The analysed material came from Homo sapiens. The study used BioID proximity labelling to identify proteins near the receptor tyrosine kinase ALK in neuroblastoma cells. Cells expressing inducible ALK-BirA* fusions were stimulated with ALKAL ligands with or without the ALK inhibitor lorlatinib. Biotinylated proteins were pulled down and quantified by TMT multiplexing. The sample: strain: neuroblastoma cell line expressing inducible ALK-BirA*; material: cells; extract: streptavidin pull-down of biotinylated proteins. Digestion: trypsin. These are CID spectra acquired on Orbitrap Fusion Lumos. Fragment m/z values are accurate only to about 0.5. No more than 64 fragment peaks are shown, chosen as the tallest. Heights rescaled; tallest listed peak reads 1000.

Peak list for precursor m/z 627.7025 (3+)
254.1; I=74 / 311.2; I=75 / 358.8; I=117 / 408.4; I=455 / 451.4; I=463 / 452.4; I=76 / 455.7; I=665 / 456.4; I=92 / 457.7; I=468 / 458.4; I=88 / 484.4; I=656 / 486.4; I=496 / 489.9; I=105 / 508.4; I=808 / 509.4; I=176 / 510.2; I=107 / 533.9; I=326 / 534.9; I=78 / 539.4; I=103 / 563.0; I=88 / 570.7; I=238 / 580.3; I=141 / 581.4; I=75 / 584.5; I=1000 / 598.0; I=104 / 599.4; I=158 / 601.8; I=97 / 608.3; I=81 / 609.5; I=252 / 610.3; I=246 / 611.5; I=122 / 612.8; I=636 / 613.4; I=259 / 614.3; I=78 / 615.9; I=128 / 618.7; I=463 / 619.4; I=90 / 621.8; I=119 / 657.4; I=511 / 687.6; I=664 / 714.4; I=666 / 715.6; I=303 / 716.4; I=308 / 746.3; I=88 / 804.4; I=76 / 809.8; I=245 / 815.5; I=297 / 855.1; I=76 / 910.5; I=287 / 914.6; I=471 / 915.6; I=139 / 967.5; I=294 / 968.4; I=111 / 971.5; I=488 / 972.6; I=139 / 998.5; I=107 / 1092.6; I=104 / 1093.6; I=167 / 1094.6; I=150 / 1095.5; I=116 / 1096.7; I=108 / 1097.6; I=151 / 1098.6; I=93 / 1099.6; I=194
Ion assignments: 451.4: y1; 508.4: y2; 657.4: y3; 714.4: y4; 910.5: y6; 967.5: y7; 484.4: y7++; 533.9: y8++; 618.7: y10++; 815.5: b6; 914.6: b7; 457.7: b7++; 971.5: b8; 486.4: b8++; 584.5: b10++; 612.8: b11++; 687.6: b12++; 621.8: prec-H2O+++; 452.4: y1 iso1; 509.4: y2 iso1; 915.6: b7 iso1; 968.4: y7 iso1; 972.6: b8 iso1
Potential peptides: {"(tmtpro)-GALVAVVGPVGC(mmts)GK(tmtpro)": "99%"}
Modified residues: a TMTpro tag on the N-terminus, methylthio (MMTS) blocking on C12 and a TMTpro tag on K14; Elemental formula: C71[13C]14H147N17[15N]4O21S2; Cleavages seen: 8 of 13; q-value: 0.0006; Source protein: ATP-binding cassette sub-family C member 3 (ABCC3, O15438); Position in protein: 654-667